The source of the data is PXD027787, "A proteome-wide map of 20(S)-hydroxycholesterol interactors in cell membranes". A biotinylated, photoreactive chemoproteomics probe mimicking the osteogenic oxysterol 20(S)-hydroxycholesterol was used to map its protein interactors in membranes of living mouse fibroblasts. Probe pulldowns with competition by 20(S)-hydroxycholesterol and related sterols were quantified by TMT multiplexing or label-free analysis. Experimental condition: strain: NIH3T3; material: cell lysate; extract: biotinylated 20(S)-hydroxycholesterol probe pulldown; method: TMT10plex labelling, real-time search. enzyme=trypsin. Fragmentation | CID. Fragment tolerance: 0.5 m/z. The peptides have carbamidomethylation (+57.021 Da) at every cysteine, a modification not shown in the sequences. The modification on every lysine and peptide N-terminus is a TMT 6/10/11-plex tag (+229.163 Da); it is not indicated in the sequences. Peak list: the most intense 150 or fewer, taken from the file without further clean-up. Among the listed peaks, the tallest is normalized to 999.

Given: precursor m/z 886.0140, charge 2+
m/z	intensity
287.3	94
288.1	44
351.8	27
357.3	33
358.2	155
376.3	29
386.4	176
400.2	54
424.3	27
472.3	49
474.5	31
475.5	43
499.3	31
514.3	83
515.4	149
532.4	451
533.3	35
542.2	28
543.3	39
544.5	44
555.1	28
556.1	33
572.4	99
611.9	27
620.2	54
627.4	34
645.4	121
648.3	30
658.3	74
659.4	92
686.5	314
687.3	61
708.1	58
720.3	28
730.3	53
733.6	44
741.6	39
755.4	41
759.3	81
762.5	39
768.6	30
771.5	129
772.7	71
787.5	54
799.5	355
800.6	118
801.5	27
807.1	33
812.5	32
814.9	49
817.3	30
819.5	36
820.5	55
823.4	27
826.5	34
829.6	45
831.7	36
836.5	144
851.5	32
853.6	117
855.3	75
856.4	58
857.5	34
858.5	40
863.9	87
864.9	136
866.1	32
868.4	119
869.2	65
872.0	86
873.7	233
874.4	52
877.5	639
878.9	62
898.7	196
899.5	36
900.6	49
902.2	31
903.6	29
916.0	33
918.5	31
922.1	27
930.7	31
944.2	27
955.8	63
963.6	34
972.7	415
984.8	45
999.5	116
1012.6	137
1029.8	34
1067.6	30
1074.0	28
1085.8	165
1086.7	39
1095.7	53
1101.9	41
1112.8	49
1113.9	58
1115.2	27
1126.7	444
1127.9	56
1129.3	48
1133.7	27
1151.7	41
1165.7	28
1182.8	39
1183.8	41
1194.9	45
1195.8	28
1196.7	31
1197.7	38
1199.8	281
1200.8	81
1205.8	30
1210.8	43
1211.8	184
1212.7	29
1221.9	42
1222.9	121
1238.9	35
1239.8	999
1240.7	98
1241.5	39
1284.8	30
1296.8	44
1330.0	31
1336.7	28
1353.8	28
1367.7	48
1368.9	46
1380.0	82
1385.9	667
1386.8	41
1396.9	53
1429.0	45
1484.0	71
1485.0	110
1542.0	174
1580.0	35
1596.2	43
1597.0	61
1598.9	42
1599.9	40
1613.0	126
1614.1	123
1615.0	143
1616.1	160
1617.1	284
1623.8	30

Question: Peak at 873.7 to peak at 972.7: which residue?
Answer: Gap 99.0: valine (V), residue mass 99.1.

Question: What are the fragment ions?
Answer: y4 at 532.4 | y5 +I at 645.4 | y7 +NN at 873.7 | y8 +V at 972.7 | y9 +I at 1085.8 | y10 +N at 1199.8 | y11 +W at 1385.9 | y12 +V at 1485.0 | b1 +G at 287.3 | b2 +V at 386.4 | b3 +W at 572.4 | b4 +N at 686.5 | b5 +I at 799.5 | b6 +V at 898.7 | b7 +N at 1012.6 | b8 +N at 1126.7 | b9 +I at 1239.8 | b11 +PF at 1484.0 | b12 +L at 1597.0 | y4-NH3 at 515.4 | b9-H2O at 1221.9 | b12-NH3 at 1580.0 | a2 at 358.2 | a3 at 544.5 | a5 at 771.5 | a9 at 1211.8 | y4 iso1 at 533.3 | b4 iso1 at 687.3 | b5 iso1 at 800.6 | b6 iso1 at 899.5 | y9 iso1 at 1086.7 | y10 iso1 at 1200.8 | b9 iso1 at 1240.7 | y11 iso1 at 1386.8

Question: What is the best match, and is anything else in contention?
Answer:
1. GVWNIVNNIPFLR, 0.99

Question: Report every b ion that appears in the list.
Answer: b1, b2, b3, b4, b5, b6, b7, b8, b9, b11 and b12.